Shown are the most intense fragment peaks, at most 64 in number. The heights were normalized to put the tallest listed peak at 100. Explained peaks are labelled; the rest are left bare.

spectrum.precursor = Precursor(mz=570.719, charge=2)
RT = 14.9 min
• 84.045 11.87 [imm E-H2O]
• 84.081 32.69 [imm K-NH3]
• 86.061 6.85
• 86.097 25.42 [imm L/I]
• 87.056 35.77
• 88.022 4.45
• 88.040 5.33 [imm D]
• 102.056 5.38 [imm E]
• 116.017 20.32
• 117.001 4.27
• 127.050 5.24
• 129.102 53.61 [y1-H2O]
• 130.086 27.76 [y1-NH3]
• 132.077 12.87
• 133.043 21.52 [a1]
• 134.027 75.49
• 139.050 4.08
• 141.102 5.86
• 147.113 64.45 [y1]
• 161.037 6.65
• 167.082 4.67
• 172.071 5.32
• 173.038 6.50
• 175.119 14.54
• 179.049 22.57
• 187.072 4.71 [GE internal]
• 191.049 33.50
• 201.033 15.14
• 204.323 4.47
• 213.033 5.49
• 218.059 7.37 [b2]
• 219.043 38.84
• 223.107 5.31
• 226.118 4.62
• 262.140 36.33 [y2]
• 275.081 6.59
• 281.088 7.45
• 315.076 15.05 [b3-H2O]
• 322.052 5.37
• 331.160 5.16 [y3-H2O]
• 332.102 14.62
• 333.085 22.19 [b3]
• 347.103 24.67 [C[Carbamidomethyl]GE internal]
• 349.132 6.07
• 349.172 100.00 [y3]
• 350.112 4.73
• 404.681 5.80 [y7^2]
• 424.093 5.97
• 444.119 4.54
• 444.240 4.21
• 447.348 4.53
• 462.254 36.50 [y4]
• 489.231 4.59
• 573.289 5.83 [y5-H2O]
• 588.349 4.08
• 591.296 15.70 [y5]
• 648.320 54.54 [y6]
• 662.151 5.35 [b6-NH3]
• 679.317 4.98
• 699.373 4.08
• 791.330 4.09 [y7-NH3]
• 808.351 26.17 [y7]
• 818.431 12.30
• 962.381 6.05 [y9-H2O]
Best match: C[Carbamidomethyl]GN[Deamidated]C[Carbamidomethyl]GEISDK
ID confidence: very high
Mods: carbamidomethylation on C1, deamidation on N3 and carbamidomethylation on C4; Explained intensity: 59%; Protein: CXXC motif containing zinc binding protein (CZIB, Q9NWV4); Taxon: Homo sapiens; Observed mass: 1139.423 Da

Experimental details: The sample derives from Homo sapiens. Sample conditions: material: lymph node metastasis tissue; clinical group: metastatic melanoma; extract: tryptic peptides, SCX fractionated; method: nano-LC C18, Q Exactive top10 DDA; fraction: SCX fraction 20 mM KCl. Peptides were generated by digestion with trypsin. Spectra were acquired by HCD fragmentation.